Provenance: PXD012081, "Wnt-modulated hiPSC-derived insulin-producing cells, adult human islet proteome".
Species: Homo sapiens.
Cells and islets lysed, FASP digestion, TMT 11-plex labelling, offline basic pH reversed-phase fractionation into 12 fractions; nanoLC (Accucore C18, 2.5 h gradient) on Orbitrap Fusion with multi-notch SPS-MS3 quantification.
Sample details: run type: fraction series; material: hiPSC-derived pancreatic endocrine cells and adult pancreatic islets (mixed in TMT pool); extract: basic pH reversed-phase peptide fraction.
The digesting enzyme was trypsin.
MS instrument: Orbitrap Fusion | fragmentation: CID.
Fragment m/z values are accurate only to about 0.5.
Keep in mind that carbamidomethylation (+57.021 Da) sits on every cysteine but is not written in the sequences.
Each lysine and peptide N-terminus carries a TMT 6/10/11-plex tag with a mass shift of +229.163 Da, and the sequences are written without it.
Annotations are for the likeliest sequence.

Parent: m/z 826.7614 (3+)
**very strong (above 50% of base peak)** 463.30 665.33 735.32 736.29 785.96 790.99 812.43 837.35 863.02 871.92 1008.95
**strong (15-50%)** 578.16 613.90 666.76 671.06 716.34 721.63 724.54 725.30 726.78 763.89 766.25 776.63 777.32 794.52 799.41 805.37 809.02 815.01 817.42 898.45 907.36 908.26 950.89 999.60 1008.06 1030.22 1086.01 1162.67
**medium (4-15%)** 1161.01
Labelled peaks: 785.96 b12++; 1008.95 b17++; 665.33 y4; 735.32 b11++; 463.30 y2; 871.92 b14++; 837.35 y6; 907.36 b15++; 950.89 b16++; 671.06 b10++; 578.16 y3; 613.90 b9++; 1030.22 b7; 999.60 b17-H2O++; 777.32 b12-NH3++ or b12-H2O++; 724.54 y12++; 766.25 y13-H2O++; 726.78 b11-NH3++ or b11-H2O++
First choice: MRPNSNTPVNETATASDSK [99%]
Molecular formula: C96[13C]8H174N28[15N]2O37S
Monoisotopic mass: 2477.2586 Da
Cleavages seen: 10 of 18
From protein: Zinc finger protein 609 (ZNF609, O15014)
Protein positions: 375-393
Order not shown by the fragments: M1-T7, P8-V9, S18-K19